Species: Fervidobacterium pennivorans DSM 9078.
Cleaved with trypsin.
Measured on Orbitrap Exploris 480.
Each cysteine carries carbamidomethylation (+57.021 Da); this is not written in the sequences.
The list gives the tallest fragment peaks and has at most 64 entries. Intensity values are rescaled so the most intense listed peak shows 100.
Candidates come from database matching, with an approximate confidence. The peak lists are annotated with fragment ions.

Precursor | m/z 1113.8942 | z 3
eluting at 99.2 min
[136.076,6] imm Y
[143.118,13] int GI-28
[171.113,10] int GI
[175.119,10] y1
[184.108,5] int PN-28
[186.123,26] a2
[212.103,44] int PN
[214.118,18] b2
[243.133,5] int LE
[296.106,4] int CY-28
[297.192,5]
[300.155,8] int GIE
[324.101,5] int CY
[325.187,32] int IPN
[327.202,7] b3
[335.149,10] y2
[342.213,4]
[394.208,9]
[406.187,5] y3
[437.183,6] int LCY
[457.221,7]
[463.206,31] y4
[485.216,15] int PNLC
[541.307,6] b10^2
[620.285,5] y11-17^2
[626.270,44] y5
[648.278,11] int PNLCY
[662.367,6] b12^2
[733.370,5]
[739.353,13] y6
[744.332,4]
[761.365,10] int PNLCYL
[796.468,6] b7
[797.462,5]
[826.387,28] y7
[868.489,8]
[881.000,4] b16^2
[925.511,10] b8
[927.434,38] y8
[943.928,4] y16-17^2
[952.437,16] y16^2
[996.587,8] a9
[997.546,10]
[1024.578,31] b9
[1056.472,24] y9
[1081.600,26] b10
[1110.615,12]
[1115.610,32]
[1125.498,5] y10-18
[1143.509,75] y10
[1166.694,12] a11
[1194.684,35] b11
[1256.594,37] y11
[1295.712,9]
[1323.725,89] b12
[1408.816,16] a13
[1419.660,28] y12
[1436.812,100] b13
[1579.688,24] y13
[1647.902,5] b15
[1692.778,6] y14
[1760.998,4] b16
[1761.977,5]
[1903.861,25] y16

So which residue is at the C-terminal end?
Arginine, i.e. R.

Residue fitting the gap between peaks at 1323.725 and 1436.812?
The gap equals 113.087 and corresponds to leucine or isoleucine (L/I), which has a residue mass of 113.084.

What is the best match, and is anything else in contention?
#1 NVLEALREVGIEIPNLCYLSETSIYGACR: 99%